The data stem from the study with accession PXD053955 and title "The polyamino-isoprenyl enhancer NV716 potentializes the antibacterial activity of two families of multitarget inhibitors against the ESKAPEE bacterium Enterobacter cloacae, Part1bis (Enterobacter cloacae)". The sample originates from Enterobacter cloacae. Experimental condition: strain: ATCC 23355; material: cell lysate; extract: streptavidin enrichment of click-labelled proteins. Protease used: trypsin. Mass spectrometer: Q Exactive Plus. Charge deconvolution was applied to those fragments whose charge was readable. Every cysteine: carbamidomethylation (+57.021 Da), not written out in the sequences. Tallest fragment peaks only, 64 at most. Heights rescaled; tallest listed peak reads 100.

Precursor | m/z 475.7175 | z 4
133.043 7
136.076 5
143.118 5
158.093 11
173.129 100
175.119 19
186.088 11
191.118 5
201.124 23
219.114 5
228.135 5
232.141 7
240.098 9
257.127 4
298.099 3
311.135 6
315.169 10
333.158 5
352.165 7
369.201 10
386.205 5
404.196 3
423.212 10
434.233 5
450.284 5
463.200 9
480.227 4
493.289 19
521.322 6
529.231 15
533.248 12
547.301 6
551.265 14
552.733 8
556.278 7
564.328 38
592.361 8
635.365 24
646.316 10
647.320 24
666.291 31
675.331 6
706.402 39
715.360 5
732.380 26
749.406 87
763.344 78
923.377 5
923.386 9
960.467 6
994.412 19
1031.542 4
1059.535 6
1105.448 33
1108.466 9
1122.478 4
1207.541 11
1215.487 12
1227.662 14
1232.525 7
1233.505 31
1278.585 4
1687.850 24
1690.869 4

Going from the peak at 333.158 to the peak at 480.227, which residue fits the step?
Gap of 147.069 observed, consistent with residue mass 147.068 for phenylalanine (F).

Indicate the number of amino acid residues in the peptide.
Length: 16 residues.

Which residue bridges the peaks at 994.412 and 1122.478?
The distance between the peaks is 128.066, which fits the residue mass of glutamine (Q), 128.059.

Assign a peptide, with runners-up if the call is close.
QGFFAVQQACPHCHGR
Estimated confidence: 0.99

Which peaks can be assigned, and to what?
133.043 immonium C(cam) | 158.093 a2 | 175.119 y1 | 186.088 b2 | 232.141 y2 | 333.158 b3 | 352.165 int(GFF) | 369.201 y3 | 463.200 b4-NH3 | 480.227 b4 | 529.231 y4 | 533.248 b5-H2O | 551.265 b5 | 666.291 y5 | 763.344 y6 | 923.377 y7 | 960.467 b9-NH3 | 994.412 y8 | 1105.448 y9-NH3 | 1122.478 y9 | 1233.505 y10-NH3

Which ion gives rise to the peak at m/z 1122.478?
At m/z 1122.478: y9, corresponding to the last 9 residues (QACPHCHGR), charge 1+.

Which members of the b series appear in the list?
b2, b3, b4 and b5.